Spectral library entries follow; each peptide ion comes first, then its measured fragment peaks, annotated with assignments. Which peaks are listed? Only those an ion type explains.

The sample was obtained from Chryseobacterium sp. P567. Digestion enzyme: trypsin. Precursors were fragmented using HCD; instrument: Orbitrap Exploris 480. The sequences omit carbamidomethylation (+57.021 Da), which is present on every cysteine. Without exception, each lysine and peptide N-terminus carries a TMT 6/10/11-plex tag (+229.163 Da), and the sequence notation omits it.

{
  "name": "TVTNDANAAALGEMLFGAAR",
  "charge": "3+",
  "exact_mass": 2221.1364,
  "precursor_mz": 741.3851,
  "mz": [120.081, 175.119, 230.170, 374.214, 430.286, 521.285, 531.334, 634.367, 645.377, 760.403, 831.439, 894.450, 945.482, 951.469, 1064.555, 1135.590, 1158.593],
  "intensity": [1000, 264, 604, 140, 306, 182, 113, 98, 104, 414, 275, 94, 154, 549, 203, 165, 84],
  "label": ["F immonium", "y1", "intact tag", "y4", "b2", "y5", "b3", "y6", "b4", "b5", "b6", "y8", "b7", "y9", "y10", "y11", "b10"]
}
P(correct): 99%